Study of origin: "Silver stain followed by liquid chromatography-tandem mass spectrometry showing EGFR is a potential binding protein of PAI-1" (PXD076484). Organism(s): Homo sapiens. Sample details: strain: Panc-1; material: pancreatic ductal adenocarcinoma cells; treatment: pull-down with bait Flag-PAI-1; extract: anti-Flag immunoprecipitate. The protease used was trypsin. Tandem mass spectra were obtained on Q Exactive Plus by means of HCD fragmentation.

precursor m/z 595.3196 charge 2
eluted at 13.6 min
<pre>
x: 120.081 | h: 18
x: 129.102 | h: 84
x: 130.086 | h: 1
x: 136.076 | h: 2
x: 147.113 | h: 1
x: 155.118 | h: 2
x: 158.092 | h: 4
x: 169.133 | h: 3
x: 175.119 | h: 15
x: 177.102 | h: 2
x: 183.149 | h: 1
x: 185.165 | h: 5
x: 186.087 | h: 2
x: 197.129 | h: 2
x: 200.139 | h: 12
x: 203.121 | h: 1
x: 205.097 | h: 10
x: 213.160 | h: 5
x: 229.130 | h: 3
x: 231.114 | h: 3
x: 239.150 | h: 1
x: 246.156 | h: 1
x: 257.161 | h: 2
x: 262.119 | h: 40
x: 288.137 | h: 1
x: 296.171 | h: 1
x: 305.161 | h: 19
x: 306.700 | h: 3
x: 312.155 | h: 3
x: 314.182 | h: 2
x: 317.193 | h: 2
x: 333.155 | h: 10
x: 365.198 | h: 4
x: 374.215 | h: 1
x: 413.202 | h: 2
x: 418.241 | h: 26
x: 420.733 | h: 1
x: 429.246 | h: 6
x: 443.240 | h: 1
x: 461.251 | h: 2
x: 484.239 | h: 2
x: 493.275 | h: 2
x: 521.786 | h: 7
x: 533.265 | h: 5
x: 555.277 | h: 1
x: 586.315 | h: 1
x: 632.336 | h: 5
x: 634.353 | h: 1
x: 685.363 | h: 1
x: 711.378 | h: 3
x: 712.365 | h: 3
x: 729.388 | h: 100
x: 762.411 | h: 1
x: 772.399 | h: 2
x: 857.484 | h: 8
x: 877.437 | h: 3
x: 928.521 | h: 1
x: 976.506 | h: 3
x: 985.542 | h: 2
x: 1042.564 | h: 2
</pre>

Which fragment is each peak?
{"175.119": "y1", "246.156": "y2", "317.193": "y3", "418.241": "y4", "533.265": "y5", "632.336": "y6", "729.388": "y7", "365.198": "y7++", "857.484": "y8", "429.246": "y8++", "928.521": "y9", "985.542": "y10", "493.275": "y10++", "1042.564": "y11", "521.786": "y11++", "205.097": "b2", "262.119": "b3", "333.155": "b4", "461.251": "b5", "772.399": "b8", "158.092": "y1-NH3", "229.130": "y2-NH3", "711.378": "y7-H2O", "712.365": "y7-NH3", "420.733": "y8-NH3++", "443.240": "b5-H2O", "177.102": "a2", "305.161": "a4", "586.315": "p-H2O++", "169.133": "int(PV-CO)", "186.087": "int(GGA)", "197.129": "int(PV)", "200.139": "int(AK)", "257.161": "int(GAK)", "312.155": "int(PVD)", "314.182": "int(GGAK)", "413.202": "int(PVDT)", "484.239": "int(PVDTA)", "555.277": "int(PVDTAA)", "120.081": "immonium F"}

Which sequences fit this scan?
FGGAKPVDTAAR
Assignment confidence: almost certain, 99%

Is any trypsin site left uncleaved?
It has none.

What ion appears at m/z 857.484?
The peak at m/z 857.484 is assigned to y8, which represents the last 8 residues (KPVDTAAR), charge 1+.